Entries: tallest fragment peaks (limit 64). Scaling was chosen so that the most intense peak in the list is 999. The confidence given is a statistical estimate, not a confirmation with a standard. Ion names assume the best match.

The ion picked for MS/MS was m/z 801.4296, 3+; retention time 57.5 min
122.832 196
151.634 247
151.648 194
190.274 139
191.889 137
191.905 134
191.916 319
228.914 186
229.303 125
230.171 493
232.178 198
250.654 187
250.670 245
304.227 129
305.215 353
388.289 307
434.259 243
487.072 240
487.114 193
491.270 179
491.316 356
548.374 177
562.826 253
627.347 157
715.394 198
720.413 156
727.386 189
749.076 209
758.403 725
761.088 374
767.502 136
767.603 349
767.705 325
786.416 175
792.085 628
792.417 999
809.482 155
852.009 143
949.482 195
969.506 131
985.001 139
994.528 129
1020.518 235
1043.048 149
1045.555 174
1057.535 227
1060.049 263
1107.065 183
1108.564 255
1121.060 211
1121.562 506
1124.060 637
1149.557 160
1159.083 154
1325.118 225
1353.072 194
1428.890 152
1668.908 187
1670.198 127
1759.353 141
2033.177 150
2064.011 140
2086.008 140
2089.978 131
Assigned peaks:
* 562.826 = y9++
* 627.347 = y10++
* 727.386 = y12++
* 949.482 = b5
* 1020.518 = b6
* 1149.557 = b7
* 1121.562 = a7
Possible peptides:
1) [TMTpro]-AHRLS[Phospho]AEERDQLLPNLR (90%)
Modified residues: a TMTpro tag on the N-terminus and phosphorylation on S5; Calculated mass: 2401.2552 Da; Error: +4.9 ppm; Share of listed intensity explained: 11%; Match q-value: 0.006

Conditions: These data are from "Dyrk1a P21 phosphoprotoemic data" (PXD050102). The origin of the sample is Mus musculus. Digestion enzyme: trypsin. For these measurements the instrument was Orbitrap Fusion and fragmentation was done by HCD.